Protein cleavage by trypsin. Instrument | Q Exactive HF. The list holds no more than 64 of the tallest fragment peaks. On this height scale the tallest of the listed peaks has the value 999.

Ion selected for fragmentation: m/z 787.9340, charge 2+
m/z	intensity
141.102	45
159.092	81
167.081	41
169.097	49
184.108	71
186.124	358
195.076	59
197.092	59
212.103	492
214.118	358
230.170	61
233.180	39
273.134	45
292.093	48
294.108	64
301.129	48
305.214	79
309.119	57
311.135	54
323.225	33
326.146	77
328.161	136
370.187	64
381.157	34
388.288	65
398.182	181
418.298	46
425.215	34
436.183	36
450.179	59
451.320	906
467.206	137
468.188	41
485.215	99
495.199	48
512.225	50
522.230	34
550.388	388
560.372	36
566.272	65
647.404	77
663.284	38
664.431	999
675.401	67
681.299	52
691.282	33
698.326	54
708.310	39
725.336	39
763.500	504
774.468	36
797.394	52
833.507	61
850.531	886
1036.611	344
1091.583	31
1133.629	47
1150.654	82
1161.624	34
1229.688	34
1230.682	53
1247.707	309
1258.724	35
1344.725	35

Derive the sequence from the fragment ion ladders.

The precursor has m/z 787.9340 and charge 2+, which gives a neutral mass of 1573.853 Da.

y ladder as read from the C-terminus, with water plus a proton (19.018) as the base:
y1 451.320: +432.302 = K(+304.21)
y2 550.388: +99.068 = V
y3 664.431: +114.043 = N
y4 763.500: +99.069 = V
y5 850.531: +87.031 = S
y6 1036.611: +186.080 = W
y7 1150.654: +114.043 = N
y8 1247.707: +97.053 = P
Step from the last y ion to MH+: 327.15 = a gap that this step does not resolve

The b ladder begins at 1.007 (a proton) and is read from the N-terminus:
b2 214.118: +213.111 = a gap that could be G + R, or N + V
b3 328.161: +114.043 = N
b4 425.215: +97.054 = P
b6 725.336: +300.121 = a gap that could be H + Y, or N + W

Result: <gap 213.111>NPNWSVNVK(+304.21), incomplete where a mass is shown.

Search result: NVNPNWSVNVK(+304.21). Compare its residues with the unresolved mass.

- NV: calculated 213.111, observed 213.111
The whole peptide comes to 1573.854 Da, against 1573.853 measured.

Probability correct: 0.99
Identified fragments: {"y_1": 451.320, "y_2": 550.388, "y_3": 664.431, "y_4": 763.500, "y_5": 850.531, "y_6": 1036.611, "y_7": 1150.654, "y_8": 1247.707, "b_2": 214.118, "b_3": 328.161, "b_4": 425.215, "b_6": 725.336, "y_3-NH3": 647.404, "y_5-NH3": 833.507, "y_7-NH3": 1133.629, "y_8-H2O": 1229.688, "y_8-NH3": 1230.682, "y_9-NH3": 1344.725, "b_2-NH3": 197.092, "b_3-NH3": 311.135, "b_5-NH3": 522.230, "b_6-NH3": 708.310, "a_2": 186.124, "NP-CO internal": 184.108, "NP internal": 212.103, "NW-CO internal": 273.134, "NW internal": 301.129, "NPN internal": 326.146, "PNW internal": 398.182, "PNWS internal": 485.215, "NPNW internal": 512.225, "PNWSVN internal": 698.326, "W immonium": 159.092, "whole tag": 305.214}